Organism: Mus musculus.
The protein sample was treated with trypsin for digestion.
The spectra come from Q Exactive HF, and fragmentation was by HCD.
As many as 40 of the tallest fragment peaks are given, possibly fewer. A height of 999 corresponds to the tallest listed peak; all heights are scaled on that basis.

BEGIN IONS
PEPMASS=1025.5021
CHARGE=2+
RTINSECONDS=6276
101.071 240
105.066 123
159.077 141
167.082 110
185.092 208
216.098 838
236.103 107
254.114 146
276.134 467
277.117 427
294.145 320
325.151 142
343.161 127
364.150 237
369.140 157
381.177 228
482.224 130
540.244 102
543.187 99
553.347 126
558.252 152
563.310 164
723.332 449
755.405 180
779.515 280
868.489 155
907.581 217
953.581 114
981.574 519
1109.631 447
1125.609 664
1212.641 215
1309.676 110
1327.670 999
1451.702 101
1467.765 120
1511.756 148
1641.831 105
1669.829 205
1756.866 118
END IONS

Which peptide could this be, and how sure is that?
SDPSIVRLLQCDPSSASQF
Match probability: 99%

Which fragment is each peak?
101.071 -> Q immonium, 159.077 -> int. SA, 167.082 -> int. PS-18, 185.092 -> int. PS, 216.098 -> int. SQ, 276.134 -> y2-18, 277.117 -> y2-17, 294.145 -> y2, 343.161 -> int. PSSA, 364.150 -> y3-17, 369.140 -> b4-18, 381.177 -> y3, 482.224 -> b5-18, 553.347 -> int. PSIVR, 558.252 -> int. PSSASQ, 723.332 -> y7, 755.405 -> b7, 868.489 -> b8, 953.581 -> a9, 981.574 -> b9, 1109.631 -> b10, 1212.641 -> b11, 1327.670 -> b12, 1451.702 -> y13, 1511.756 -> b14, 1641.831 -> a16, 1669.829 -> b16, 1756.866 -> b17

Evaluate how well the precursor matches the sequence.
With a calculated m/z of 1025.4991, the error comes to +2.9 ppm.

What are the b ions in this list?
b7, b8, b9, b10, b11, b12, b14, b16 and b17.

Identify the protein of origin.
Neuron-specific calcium-binding protein hippocalcin (Hpca, P84075), residues 175 to 193 (shared; other genes: 1).